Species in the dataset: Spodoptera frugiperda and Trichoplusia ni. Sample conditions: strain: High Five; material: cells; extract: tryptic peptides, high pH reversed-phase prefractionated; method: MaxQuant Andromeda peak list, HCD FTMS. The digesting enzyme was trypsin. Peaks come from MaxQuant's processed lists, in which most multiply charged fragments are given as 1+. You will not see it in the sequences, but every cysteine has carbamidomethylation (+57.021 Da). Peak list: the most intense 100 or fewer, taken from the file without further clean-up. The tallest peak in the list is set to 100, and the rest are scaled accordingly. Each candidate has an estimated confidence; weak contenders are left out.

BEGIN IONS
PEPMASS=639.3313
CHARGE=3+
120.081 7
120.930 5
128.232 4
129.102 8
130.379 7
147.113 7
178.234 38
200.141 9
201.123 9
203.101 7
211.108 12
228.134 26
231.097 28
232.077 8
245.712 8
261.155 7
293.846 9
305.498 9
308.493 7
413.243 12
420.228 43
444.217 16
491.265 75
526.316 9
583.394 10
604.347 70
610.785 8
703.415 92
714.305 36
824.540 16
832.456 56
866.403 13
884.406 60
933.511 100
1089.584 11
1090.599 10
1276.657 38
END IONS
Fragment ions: 147.113 y1 +K, 420.228 y3 +CI, 491.265 y4 +A, 604.347 y5 +L, 703.415 y6 +V, 832.456 y7 +E, 933.511 y8 +T, 1089.584 y10 +GV, 228.134 b2 +VQ, 714.305 b8, 884.406 b10 +LG, 129.102 y1-H2O, 211.108 b2-NH3, 866.403 b10-H2O, 200.141 a2, 201.123 internal VT, 203.101 internal TE-CO, 231.097 internal TE, 232.077 internal AC
Best candidate: VQEGAGGDLGVTEVLACIK
How sure: secure, 99%
Monoisotopic mass: 1914.9721 Da
Intensity explained: 75%
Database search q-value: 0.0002
Taxon: Trichoplusia ni
Neutral mass: 1914.972 Da
Order not fixed by the main ion series: V1-Q2, E3-D8, C17-I18